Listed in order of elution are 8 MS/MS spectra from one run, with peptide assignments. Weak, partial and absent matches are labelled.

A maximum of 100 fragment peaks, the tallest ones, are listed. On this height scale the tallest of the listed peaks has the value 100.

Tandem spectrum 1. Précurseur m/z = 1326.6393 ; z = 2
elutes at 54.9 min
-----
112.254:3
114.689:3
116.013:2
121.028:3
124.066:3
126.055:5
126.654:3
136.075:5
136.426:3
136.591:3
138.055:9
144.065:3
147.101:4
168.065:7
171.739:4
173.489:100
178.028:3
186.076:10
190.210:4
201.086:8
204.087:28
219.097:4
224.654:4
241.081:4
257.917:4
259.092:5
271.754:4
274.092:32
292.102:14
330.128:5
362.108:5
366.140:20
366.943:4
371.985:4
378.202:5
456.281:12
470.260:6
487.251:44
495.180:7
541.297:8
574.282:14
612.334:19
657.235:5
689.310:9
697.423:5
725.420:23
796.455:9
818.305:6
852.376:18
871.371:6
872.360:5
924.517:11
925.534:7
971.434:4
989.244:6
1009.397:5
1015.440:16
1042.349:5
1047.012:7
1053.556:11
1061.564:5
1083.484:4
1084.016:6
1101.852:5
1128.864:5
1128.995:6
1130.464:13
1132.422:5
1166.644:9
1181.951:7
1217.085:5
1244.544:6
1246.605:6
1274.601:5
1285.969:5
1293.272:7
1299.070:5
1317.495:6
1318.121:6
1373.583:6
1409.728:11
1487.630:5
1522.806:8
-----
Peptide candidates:
1. VEQIAAIAQELNELDYYDSPSVNA | 99%
Mods: none
Organism: Homo sapiens
Neutral mass: 2651.264 Da
Order not shown by the fragments: V1-I4, N12-E13, P20-A24
Peak identities:
imm. Y: 136.075
b4: 470.260
y5: 487.251
b5: 541.297
y6: 574.282
b6: 612.334
y7: 689.310
a7: 697.423
b7: 725.420
b8: 796.455
y8: 852.376
b9: 924.517
y9: 1015.440
b10: 1053.556
y10: 1130.464
b11: 1166.644
prec-NH3²⁺: 1318.121
b13: 1409.728
b14: 1522.806

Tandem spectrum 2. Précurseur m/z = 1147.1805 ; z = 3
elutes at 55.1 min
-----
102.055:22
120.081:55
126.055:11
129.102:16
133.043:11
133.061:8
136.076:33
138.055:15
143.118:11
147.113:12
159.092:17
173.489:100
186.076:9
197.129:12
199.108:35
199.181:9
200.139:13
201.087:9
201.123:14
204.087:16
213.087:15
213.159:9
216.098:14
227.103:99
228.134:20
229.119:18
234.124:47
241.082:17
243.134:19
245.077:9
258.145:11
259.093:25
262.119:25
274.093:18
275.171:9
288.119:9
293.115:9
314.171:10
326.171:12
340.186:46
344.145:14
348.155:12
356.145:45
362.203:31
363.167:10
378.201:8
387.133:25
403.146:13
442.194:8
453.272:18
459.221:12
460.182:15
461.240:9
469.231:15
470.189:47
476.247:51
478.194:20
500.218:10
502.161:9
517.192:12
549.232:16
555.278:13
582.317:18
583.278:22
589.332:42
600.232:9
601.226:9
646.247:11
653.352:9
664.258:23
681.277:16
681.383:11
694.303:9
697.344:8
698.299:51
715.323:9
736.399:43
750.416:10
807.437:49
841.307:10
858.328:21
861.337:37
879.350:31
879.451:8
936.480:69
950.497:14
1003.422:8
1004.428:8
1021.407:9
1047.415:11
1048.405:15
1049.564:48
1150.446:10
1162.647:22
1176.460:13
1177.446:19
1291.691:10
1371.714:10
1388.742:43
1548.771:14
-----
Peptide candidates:
1. [Carbamidomethyl]-GFTDADNTWEPEENLDC[Carbamidomethyl]PELIEAFLNSQK | 70%
2. something else | 30%
Neutral mass: 3438.520 Da
Peak identities:
imm. E: 102.055
imm. F: 120.081
y1-H2O: 129.102
imm. C(cam): 133.043
y1: 147.113
imm. W: 159.092
internal EP-CO: 199.108
internal NL-CO: 200.139
internal EA: 201.087
internal LD-CO: 201.123
internal NT: 216.098
internal EP: 227.103
internal NL: 228.134
internal LD: 229.119
a2: 234.124
internal EE-H2O: 241.082
internal EL: 243.134
y2-NH3: 258.145
internal EE: 259.093
b2: 262.119
y2: 275.171
internal TDA: 288.119
internal IEA: 314.171
internal PEL: 340.186
internal EAF: 348.155
internal EPE: 356.145
y3: 362.203
b3: 363.167
internal C[Carbamidomethyl]PE: 387.133
internal TDAD: 403.146
internal PELI: 453.272
y4-NH3: 459.221
b4-H2O: 460.182
internal IEAF: 461.240
internal PEEN: 470.189
y4: 476.247
b4: 478.194
internal C[Carbamidomethyl]PEL: 500.218
internal DC[Carbamidomethyl]PE: 502.161
b5: 549.232
internal PELIE: 582.317
y5: 589.332
b6-H2O: 646.247
internal PELIEA: 653.352
b6: 664.258
internal PEENLD: 698.299
y6: 736.399
y7: 807.437
b8-H2O: 861.337
b8: 879.350
y8: 936.480
b9-H2O: 1047.415
b9-NH3: 1048.405
y9: 1049.564
y10: 1162.647
b10-H2O: 1176.460
b10-NH3: 1177.446
y11: 1291.691
y12-NH3: 1371.714
y12: 1388.742
y13: 1548.771

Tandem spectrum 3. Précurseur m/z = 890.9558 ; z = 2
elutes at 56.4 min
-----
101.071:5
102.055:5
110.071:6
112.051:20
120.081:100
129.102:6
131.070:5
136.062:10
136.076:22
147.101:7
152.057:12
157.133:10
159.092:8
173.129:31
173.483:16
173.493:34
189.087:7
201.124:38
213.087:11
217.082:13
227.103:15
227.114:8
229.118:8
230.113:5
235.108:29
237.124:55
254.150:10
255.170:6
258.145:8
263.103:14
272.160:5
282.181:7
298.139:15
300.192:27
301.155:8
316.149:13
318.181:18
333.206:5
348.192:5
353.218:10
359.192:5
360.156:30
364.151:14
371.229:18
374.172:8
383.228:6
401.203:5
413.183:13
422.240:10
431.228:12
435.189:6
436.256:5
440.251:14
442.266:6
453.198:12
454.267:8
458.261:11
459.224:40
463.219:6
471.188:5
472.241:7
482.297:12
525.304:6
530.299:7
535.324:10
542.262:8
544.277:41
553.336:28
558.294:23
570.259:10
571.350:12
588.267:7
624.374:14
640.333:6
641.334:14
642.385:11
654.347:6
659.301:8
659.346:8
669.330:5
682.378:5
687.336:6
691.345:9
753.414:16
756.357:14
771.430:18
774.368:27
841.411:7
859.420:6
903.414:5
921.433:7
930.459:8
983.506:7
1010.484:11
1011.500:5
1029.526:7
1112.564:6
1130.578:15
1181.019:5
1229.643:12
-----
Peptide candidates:
1. SLVASLAEPDFVVTDFA | 99%
Mods: none
Organism: Homo sapiens
Neutral mass: 1779.897 Da
Order not shown by the fragments: S1-L2, P9-D10, T14-D15, F16-A17
Peak identities:
imm. E: 102.055
imm. F: 120.081
a2: 173.129
b2: 201.124
y2: 237.124
internal ASL-H2O: 254.150
internal VAS: 258.145
internal ASL: 272.160
b3-H2O: 282.181
internal AEP: 298.139
b3: 300.192
internal VTD: 316.149
b4-H2O: 353.218
internal PDF: 360.156
internal TDF: 364.151
b4: 371.229
internal SLAE: 401.203
y4-H2O: 435.189
b5-H2O: 440.251
y4: 453.198
b5: 458.261
internal PDFV: 459.224
internal VTDF: 463.219
b6-H2O: 553.336
internal PDFVV: 558.294
b6: 571.350
b7-H2O: 624.374
b7: 642.385
b8-H2O: 753.414
b8: 771.430
b10: 983.506
y9: 1010.484
b11-H2O: 1112.564
b11: 1130.578
b12: 1229.643

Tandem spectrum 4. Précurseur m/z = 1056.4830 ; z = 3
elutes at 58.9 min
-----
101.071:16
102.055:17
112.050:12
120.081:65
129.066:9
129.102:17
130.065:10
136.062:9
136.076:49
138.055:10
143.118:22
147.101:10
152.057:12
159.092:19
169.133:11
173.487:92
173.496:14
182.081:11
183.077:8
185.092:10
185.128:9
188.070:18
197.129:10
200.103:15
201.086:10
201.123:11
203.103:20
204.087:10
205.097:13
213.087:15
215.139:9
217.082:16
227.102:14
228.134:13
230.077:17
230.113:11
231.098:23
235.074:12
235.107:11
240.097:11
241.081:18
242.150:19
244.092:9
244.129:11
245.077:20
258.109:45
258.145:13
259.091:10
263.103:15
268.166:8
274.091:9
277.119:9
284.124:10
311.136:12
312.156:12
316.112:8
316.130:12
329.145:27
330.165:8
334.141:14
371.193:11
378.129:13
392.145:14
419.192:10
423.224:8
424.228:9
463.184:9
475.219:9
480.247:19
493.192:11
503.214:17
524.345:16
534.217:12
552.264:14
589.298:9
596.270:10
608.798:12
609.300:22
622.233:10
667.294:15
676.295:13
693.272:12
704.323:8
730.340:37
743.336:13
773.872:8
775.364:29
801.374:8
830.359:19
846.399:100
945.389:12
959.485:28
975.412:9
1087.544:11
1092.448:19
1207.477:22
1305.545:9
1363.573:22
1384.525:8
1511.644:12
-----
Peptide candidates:
1. [Carbamidomethyl]-LPGYTDAALQEAQEIFGVDFDYDEFEK | 70%
2. something else | 30%
Neutral mass: 3166.427 Da
Peak identities:
imm. Q: 101.071
imm. E: 102.055
imm. F: 120.081
y1-H2O: 129.102
imm. Y: 136.076
a1: 143.118
internal DAA: 258.109
y2-H2O: 258.145
b2: 268.166
internal QEA-H2O: 311.136
internal QEA: 329.145
internal LQE: 371.193
internal DFD: 378.129
internal DEF: 392.145
internal PGYT: 419.192
y3: 423.224
internal PGYTD: 534.217
y4: 552.264
b5: 589.298
y5: 667.294
b6: 704.323
b7: 775.364
y6: 830.359
b8: 846.399
y7: 945.389
b9: 959.485
b10: 1087.544
y8: 1092.448
y9: 1207.477
y11: 1363.573

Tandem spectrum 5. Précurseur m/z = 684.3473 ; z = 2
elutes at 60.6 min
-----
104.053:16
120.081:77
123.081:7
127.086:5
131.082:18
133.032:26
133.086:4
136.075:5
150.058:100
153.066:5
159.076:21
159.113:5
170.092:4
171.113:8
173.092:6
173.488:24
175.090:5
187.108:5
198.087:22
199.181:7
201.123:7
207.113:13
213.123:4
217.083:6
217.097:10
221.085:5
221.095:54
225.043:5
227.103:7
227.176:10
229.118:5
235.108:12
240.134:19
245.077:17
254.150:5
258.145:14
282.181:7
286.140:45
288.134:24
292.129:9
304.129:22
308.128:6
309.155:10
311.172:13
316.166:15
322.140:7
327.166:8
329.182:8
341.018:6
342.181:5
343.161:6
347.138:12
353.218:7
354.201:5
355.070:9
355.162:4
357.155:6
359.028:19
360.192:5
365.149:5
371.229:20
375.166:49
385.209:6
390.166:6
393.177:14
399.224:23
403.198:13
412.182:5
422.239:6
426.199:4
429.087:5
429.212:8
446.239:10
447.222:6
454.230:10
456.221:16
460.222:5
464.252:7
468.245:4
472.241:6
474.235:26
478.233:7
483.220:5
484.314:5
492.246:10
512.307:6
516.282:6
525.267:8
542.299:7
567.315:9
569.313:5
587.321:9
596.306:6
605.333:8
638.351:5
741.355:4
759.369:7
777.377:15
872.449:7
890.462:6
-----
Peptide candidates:
1. ASFSVLGDILGSAM | 99%
Mods: none
Neutral mass: 1366.680 Da
Order not shown by the fragments: A1-S2, F3-S4, G7-D8
Peak identities:
imm. M: 104.053
imm. F: 120.081
a2: 131.082
y1: 150.058
b2: 159.076
internal SV-CO: 159.113
internal LG: 171.113
internal SV: 187.108
internal IL-CO: 199.181
internal DI-CO: 201.123
internal SF-CO: 207.113
internal SF-H2O: 217.097
y2: 221.095
internal IL: 227.176
internal DI: 229.118
internal SF: 235.108
internal LGS-H2O: 240.134
internal LGS: 258.145
internal LGD: 286.140
b3-H2O: 288.134
internal SFS-H2O: 304.129
y3: 308.128
internal SFS: 322.140
internal LGSA: 329.182
y4-H2O: 347.138
y4: 365.149
internal ILGS: 371.229
b4-H2O: 375.166
internal VLGD: 385.209
b4: 393.177
internal LGDI: 399.224
y5-H2O: 460.222
a5: 464.252
b5-H2O: 474.235
y5: 478.233
b5: 492.246
b6-H2O: 587.321
b6: 605.333
b8-H2O: 759.369
b8: 777.377
b9-H2O: 872.449
b9: 890.462

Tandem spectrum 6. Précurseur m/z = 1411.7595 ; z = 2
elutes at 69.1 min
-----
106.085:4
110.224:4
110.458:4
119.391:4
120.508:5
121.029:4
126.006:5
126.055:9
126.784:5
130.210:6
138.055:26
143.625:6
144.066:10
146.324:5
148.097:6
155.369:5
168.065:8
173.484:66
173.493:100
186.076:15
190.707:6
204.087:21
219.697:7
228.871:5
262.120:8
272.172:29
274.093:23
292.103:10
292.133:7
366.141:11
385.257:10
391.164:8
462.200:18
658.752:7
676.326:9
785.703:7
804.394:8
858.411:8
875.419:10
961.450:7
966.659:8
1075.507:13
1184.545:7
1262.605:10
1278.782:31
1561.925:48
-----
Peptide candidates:
1. NFEALTQAEAWPSVPTDLLQLLLPR | 90%
Mods: none
Organism: Homo sapiens
Neutral mass: 2821.504 Da
Order not shown by the fragments: N1-F2, L5-T6, E9-A10, P12-V14, P15-L22, P24-R25
Peak identities:
b2: 262.120
y2: 272.172
y3: 385.257
b3: 391.164
b4: 462.200
b6: 676.326
b7: 804.394
b8-NH3: 858.411
b8: 875.419
b10: 1075.507
y11: 1278.782
y14: 1561.925

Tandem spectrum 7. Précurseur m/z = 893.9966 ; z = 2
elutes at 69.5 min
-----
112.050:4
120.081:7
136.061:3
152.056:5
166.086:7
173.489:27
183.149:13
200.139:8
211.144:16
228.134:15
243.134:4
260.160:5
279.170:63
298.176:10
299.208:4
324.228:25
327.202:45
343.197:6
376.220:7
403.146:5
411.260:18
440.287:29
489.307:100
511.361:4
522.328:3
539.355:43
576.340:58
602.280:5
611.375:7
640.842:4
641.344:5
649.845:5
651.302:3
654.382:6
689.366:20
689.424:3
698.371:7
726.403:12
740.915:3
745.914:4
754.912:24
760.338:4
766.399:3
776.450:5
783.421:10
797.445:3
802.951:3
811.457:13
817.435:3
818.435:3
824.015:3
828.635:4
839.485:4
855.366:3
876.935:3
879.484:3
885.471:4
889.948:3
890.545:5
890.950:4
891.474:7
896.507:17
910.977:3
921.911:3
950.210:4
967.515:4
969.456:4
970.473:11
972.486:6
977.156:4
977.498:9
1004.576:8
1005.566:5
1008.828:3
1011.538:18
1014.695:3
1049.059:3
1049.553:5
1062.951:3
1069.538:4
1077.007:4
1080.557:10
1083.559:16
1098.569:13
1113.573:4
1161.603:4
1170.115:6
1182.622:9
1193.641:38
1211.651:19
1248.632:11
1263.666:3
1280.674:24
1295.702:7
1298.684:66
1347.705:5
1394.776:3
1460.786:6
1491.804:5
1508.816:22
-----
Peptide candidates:
1. NLVLVDELDSLSPILF | 99%
Mods: none
Organism: Homo sapiens
Neutral mass: 1785.979 Da
Order not shown by the fragments: N1-L2, P13-I14
Peak identities:
imm. F: 120.081
y1: 166.086
internal PI-CO: 183.149
a2: 200.139
internal PI: 211.144
b2: 228.134
internal EL: 243.134
y2: 279.170
internal LSP: 298.176
a3: 299.208
internal PIL: 324.228
b3: 327.202
internal LSPI: 411.260
b4: 440.287
y4: 489.307
a5: 511.361
b5-NH3: 522.328
b5: 539.355
y5: 576.340
b6: 654.382
y6: 689.424
b7-NH3: 766.399
y7: 776.450
b7: 783.421
b8-NH3: 879.484
y8: 891.474
b8: 896.507
b9: 1011.538
b10-H2O: 1080.557
b10: 1098.569
b11-H2O: 1193.641
b11: 1211.651
y11: 1248.632
b12-H2O: 1280.674
b12: 1298.684
y12: 1347.705
y13: 1460.786
b14-NH3: 1491.804
b14: 1508.816

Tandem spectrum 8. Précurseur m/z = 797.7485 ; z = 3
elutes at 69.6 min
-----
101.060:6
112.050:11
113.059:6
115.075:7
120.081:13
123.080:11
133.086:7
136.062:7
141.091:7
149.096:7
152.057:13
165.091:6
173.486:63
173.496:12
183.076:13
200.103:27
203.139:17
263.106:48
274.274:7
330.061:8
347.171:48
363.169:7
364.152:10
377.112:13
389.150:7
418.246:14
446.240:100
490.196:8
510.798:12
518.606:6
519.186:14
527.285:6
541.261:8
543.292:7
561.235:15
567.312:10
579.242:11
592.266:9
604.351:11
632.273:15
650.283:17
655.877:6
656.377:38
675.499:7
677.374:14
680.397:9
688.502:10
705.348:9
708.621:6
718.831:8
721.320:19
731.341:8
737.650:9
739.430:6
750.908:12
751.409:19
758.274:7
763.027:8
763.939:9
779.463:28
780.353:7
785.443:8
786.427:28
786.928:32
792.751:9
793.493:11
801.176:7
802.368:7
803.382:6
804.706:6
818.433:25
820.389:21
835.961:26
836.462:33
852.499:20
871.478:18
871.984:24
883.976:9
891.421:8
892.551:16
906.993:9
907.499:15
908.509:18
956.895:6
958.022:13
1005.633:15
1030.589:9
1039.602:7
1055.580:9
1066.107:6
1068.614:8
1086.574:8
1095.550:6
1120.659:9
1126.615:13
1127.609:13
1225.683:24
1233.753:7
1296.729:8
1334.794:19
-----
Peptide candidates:
1. AQFVPLPVSVSVEFAVAATDC[Carbamidomethyl]IA | 99%
Mods: carbamidomethylation on C21
Organism: Bos taurus
Neutral mass: 2390.224 Da
Order not shown by the fragments: A1-Q2, P7-V8, S9-F14, T19-D20, I22-A23
Peak identities:
imm. F: 120.081
b2-NH3: 183.076
b2: 200.103
y2: 203.139
b3: 347.171
y3: 363.169
internal TDC[Carbamidomethyl]: 377.112
internal DC[Carbamidomethyl]I: 389.150
a4: 418.246
b4: 446.240
internal TDC[Carbamidomethyl]I: 490.196
b5: 543.292
y5-H2O: 561.235
y5: 579.242
y6-H2O: 632.273
y6: 650.283
b6: 656.377
y7: 721.320
y8: 820.389
b8: 852.499
y9: 891.421

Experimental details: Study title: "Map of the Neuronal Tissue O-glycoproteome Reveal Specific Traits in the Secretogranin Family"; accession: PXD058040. Sampled organism(s): Homo sapiens. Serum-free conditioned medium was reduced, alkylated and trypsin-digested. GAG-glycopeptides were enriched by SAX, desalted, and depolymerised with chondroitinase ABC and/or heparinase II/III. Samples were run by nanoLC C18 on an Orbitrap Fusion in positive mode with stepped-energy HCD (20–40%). The sample: strain: SH-SY5Y; material: conditioned culture medium (secretome); genotype: wild type; medium: serum-free RPMI. Digestion was done with trypsin. MS2 spectra: HCD, acquired on Orbitrap Fusion.